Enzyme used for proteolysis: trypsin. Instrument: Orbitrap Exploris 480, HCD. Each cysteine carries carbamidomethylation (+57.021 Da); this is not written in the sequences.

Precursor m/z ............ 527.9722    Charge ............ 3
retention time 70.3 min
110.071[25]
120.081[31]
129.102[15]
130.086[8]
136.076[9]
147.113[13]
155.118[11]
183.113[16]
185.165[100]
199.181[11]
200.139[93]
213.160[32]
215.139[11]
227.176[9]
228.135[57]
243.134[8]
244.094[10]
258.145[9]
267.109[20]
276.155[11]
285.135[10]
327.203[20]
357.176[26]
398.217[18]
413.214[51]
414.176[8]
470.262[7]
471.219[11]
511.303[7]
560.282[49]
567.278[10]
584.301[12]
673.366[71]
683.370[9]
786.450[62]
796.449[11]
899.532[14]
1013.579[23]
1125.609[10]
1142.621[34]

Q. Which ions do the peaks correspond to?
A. 147.113 y1, 276.155 y2, 413.214 y3, 560.282 y4, 673.366 y5, 786.450 y6, 899.532 y7, 1013.579 y8, 1142.621 y9, 213.160 b2, 327.203 b3, 683.370 b6, 796.449 b7, 129.102 y1-18, 130.086 y1-17, 258.145 y2-18, 185.165 a2, 199.181 int. II-28, 200.139 int. LN-28, 215.139 int. IE-28, 227.176 int. II, 228.135 int. LN, 243.134 int. IE, 244.094 int. EN, 267.109 int. HE, 285.135 int. FH, 357.176 int. NIE, 398.217 int. LFH, 414.176 int. FHE, 470.262 int. LNIE, 471.219 int. NIEN, 511.303 int. ILFH, 110.071 imm(H), 120.081 imm(F)

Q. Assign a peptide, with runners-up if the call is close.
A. VLNIENIILFHEK (99%)

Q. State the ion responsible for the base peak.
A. At m/z 185.165: a2, corresponding to the first 2 residues (VL), charge 1+, minus CO.

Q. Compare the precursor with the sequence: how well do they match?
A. The error is +1.4 ppm relative to the theoretical m/z of 527.9715.

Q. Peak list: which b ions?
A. b2, b3, b6 and b7.

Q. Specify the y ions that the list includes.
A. y1, y2, y3, y4, y5, y6, y7, y8 and y9.